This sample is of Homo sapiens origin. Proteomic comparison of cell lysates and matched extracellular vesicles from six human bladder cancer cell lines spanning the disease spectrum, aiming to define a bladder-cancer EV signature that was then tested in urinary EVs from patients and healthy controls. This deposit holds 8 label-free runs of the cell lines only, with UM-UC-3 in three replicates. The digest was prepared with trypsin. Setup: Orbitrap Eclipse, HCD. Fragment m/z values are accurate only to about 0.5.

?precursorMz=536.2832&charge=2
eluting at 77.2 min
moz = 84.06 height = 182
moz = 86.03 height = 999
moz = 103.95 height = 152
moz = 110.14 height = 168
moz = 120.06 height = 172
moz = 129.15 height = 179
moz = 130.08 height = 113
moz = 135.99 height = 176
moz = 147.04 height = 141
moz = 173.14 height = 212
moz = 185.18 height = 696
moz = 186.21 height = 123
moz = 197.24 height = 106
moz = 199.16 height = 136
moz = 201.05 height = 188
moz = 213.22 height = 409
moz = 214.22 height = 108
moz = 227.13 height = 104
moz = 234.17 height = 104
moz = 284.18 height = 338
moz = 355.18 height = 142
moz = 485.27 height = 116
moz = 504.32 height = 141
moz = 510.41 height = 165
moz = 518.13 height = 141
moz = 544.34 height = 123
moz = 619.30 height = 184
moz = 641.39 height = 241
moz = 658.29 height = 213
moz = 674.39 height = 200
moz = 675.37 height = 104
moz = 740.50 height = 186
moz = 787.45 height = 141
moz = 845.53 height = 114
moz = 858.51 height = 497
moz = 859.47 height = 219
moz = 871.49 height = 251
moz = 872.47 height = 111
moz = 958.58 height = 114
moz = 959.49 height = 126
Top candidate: LSMVMYLSK [very strong]
Modifications: none
Formula: C48H82N10O13S2
Error: +1.3 ppm
Bonds covered: 7 of 8
Assigned peaks: 103.95 -> imm M, 129.15 -> y1-H2O, 135.99 -> imm Y, 147.04 -> y1, 173.14 -> a2, 201.05 -> b2, 234.17 -> y2, 510.41 -> y4, 544.34 -> b5-H2O, 641.39 -> y5, 740.50 -> y6, 871.49 -> y7, 872.47 -> y7 13C, 958.58 -> y8